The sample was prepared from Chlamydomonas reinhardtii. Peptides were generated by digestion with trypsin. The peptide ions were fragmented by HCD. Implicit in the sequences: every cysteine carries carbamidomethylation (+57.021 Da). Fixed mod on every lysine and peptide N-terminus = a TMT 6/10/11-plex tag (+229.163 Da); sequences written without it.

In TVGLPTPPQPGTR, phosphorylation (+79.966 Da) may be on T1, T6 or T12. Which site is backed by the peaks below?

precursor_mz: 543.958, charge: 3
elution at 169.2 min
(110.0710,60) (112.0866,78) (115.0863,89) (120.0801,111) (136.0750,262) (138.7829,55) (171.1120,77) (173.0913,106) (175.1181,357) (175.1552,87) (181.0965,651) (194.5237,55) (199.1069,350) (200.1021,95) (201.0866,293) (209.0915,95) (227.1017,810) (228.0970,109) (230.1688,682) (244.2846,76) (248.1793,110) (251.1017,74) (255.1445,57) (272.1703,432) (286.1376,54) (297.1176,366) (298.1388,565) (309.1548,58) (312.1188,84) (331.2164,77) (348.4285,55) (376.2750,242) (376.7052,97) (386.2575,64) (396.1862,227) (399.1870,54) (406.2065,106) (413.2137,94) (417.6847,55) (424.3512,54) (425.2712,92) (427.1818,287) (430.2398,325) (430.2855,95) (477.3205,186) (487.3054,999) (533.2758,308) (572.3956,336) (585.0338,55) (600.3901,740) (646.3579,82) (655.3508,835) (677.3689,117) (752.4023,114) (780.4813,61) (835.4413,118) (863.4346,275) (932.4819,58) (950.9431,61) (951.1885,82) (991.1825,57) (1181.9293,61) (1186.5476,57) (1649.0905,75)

Position of the modification: T6. Written out: TVGLPT[+79.9663]PPQPGTR. It is T6, and not T1, that fits b2+ at 430.2855, b3+ at 487.3054 and b4+ at 600.3901. Fits T6, not T12: y4+ at 430.2398, y6+ at 655.3508 and y7+ at 752.4023.

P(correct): 99%
Assignments: 112.0866: Imm-R-NH3; 175.1181: y1+; 230.1688: cleaved tag; 331.2164: b1+; 376.7052: y7++; 413.2137: y4-NH3+; 430.2398: y4+; 430.2855: b2+; 487.3054: b3+; 572.3956: a4+; 600.3901: b4+; 655.3508: y6+; 752.4023: y7+; 780.4813: b6-H3PO4+; 835.4413: y8-H3PO4+